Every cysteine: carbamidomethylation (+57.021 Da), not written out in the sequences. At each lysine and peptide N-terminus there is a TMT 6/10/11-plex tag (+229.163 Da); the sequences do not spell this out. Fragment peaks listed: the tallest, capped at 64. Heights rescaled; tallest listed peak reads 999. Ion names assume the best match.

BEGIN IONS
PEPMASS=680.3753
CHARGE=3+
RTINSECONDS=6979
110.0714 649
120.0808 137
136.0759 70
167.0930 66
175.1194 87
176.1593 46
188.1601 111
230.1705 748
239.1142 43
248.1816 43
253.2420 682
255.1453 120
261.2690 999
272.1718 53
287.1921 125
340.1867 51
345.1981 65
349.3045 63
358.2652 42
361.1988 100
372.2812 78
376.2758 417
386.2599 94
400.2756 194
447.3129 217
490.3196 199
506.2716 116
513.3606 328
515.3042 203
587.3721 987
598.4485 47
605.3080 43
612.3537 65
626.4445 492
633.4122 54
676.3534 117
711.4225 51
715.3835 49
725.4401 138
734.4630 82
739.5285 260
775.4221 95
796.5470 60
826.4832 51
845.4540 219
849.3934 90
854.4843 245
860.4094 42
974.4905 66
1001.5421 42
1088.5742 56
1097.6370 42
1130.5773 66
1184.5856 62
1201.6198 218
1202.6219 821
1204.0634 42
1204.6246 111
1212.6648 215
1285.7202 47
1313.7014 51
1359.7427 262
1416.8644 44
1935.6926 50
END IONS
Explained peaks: 230.1705: intact tag, 358.2652: y1-H2O, 376.2758: y1, 447.3129: y2, 612.3537: b4-CH4SO, 633.4122: y4, 676.3534: b4, 711.4225: b5-CH4SO, 734.4630: y5, 775.4221: b5
Candidate sequences:
1. M(+15.99)IDAVQTSDVTSVAK (90%)
PTMs: oxidation on M1
Formula: C81[13C]8H153N19[15N]2O30S
Monoisotopic mass: 2038.1022 Da
Bond coverage: 6 of 14
Order taken from the database: M1-A4, Q6-V10, S12-V13
Apparently also in the isolation window: GIILIGGEDDTHPNK, 3+, precursor 679.72. Ions: 400.2756: b2, 490.3196: y2, 513.3606: b3, 587.3721: y3, 626.4445: b4, 739.5285: b5, 796.5470: b6, 1097.6370: b9, 1212.6648: b10

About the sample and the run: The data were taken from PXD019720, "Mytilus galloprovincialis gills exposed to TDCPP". Sampled organism(s): Mytilus galloprovincialis. Sample conditions: run type: fraction series; material: gills; mixed conditions: control, solvent control (acetone) and TDCPP 10 µg/L at 7 and 28 days; extract: high pH reversed-phase peptide fraction; fraction: fraction 4. For digestion, trypsin was used. MS used: LTQ Orbitrap Elite.